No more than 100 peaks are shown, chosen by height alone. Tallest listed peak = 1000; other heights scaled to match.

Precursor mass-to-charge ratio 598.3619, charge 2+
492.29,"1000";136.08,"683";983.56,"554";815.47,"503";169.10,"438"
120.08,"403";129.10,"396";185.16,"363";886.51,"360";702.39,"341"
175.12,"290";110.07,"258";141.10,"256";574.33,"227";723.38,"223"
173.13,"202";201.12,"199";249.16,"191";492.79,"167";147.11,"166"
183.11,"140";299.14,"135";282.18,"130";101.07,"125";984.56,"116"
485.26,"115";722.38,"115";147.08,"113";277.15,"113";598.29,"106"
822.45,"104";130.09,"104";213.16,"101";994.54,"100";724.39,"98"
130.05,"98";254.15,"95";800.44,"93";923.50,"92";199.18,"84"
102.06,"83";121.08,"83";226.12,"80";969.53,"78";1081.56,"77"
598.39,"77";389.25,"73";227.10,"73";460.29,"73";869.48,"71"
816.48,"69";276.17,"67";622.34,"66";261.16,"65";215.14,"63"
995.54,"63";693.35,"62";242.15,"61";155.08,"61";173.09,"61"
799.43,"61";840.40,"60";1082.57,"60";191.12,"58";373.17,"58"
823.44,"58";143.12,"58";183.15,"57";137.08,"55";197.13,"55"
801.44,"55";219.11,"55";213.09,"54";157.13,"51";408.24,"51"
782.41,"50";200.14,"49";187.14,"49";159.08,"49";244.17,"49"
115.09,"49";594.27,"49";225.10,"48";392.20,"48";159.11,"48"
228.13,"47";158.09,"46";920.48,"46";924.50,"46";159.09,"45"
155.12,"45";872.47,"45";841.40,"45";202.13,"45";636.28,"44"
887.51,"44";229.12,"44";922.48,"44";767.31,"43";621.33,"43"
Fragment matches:
175.12 → y(1) +R
276.17 → y(2) +T
389.25 → y(3) +I
460.29 → y(4) +A
574.33 → y(5) +N
702.39 → y(6) +Q
815.47 → y(7) +L
408.24 → y(7)²⁺
886.51 → y(8) +A
983.56 → y(9) +P
492.29 → y(9)²⁺
213.16 → b(2) +LV
158.09 → y(1)-NH3
869.48 → y(8)-NH3
185.16 → a(2)
282.18 → int(PAL)
101.07 → imm(Q)
492.79 → y(9)²⁺ iso1
816.48 → y(7) iso1
887.51 → y(8) iso1
984.56 → y(9) iso1
Rank 1: LVPALQNAITR
Est. probability: 99%
PTMs: none
Calculated mass: 1194.7085 Da
Explained intensity: 37%
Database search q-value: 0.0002
Neutral mass: 1194.709 Da
Order not fixed by the main ion series: L1-V2

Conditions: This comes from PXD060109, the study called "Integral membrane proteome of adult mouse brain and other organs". The sample comes from Mus musculus. Recorded for this sample: genotype: wild type; material: bladder; extract: integral membrane fraction (carbonate-extracted); time: adult. The digest was prepared with trypsin.